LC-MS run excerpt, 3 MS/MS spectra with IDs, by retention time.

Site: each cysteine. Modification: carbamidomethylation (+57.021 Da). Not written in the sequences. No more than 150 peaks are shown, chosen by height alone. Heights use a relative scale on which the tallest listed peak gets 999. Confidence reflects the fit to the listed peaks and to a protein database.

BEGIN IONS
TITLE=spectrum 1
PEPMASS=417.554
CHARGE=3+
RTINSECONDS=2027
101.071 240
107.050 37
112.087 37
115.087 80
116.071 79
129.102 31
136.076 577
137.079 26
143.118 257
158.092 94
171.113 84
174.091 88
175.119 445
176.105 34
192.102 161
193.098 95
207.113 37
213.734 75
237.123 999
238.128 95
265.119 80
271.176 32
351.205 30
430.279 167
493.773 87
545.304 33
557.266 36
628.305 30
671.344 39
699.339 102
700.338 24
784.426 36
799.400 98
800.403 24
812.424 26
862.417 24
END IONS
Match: TYAVDRDAAIR
Conf.: 0.99
Formula: C53H87N17O18 | Observed mass: 1249.640 Da
Peak annotations: 237.123 a2; 136.076 imm. Y; 175.119 y1; 143.118 int(AV-CO); 430.279 y4; 799.400 y7-NH3; 238.128 a2 M+1; 158.092 y1-NH3; 493.773 y9^2; 171.113 int(AV); 265.119 b2; 112.087 imm. R-NH3; 545.304 y5; 271.176 y2-NH3; 351.205 y6^2; 137.079 imm. Y M+1; 800.403 y7-NH3 M+1

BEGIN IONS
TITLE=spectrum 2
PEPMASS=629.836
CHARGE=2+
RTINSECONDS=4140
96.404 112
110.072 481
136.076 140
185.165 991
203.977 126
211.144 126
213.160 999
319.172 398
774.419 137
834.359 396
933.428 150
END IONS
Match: VLLVDDVADSGR
Conf.: 0.90
Formula: C53H91N15O20 | Observed mass: 1257.657 Da
Peak annotations: 213.160 b2; 185.165 a2; 319.172 y3; 834.359 y8; 933.428 y9

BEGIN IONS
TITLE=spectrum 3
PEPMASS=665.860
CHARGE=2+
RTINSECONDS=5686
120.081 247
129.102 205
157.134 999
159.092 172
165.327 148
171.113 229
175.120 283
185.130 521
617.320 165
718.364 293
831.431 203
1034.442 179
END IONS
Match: LGLDTLTQWQR
Conf.: 0.99
Formula: C59H95N17O18 | Observed mass: 1329.705 Da
Peak annotations: 718.364 y5; 175.120 y1; 171.113 b2; 159.092 imm. W; 617.320 y4

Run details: The origin of the sample is Microbacterium sp. LEw-1055. Sample details: strain: Viu22. The sample was digested using trypsin. Measured on Q Exactive HF.